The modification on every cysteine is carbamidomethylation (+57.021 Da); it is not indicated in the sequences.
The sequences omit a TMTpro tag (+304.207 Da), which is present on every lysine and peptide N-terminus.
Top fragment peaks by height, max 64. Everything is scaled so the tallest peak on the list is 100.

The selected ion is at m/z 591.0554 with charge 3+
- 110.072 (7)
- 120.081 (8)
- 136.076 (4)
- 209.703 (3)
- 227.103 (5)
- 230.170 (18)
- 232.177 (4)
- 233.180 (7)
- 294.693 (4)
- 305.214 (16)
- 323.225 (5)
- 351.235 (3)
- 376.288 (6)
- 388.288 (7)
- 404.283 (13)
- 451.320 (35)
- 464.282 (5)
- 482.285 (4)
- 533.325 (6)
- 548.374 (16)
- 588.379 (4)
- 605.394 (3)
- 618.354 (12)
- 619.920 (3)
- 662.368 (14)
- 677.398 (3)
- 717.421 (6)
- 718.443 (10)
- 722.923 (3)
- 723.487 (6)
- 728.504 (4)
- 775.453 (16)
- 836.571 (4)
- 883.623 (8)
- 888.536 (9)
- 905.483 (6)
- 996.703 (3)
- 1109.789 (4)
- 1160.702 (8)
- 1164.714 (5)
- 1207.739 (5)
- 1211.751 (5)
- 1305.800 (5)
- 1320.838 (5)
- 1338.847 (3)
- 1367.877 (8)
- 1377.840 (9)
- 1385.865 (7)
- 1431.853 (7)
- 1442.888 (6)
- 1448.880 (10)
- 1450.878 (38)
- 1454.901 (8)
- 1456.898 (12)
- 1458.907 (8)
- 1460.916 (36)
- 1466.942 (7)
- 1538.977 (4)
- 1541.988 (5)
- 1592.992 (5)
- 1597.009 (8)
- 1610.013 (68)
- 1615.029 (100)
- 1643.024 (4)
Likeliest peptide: VEEIIKK, 99%
Mods: only the fixed ones
Molecular formula: C63[13C]21H146N12[15N]6O21
Theoretical neutral mass: 1770.1437 Da
Precursor mass error: +0.4 ppm
Explained intensity: 22%
Bond coverage: 6 of 6
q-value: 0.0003
Measured neutral mass: 1770.144 Da
Residues whose order the peaks leave open: none
Peak assignments: 305.214 is whole tag, 376.288 is a(1)+, 404.283 is b(1)+, 451.320 is y(1)+, 533.325 is b(2)+, 619.920 is y(5)++, 662.368 is b(3)+, 775.453 is b(4)+, 883.623 is y(2)+, 888.536 is b(5)+, 996.703 is y(3)+, 1109.789 is y(4)+, 1320.838 is b(6)+, 1367.877 is y(6)+

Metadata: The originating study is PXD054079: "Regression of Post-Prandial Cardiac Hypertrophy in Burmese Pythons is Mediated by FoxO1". The biological material was derived from Python bivittatus. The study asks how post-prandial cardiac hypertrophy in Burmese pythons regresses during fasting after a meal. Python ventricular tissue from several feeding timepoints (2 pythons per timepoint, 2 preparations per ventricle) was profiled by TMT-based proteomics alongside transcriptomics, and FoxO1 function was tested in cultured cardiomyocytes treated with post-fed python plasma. Proteolysis: trypsin. Note that the instrument was Q Exactive HF-X. Multiply charged fragments may be listed at their singly charged m/z, since the data were charge-deconvoluted.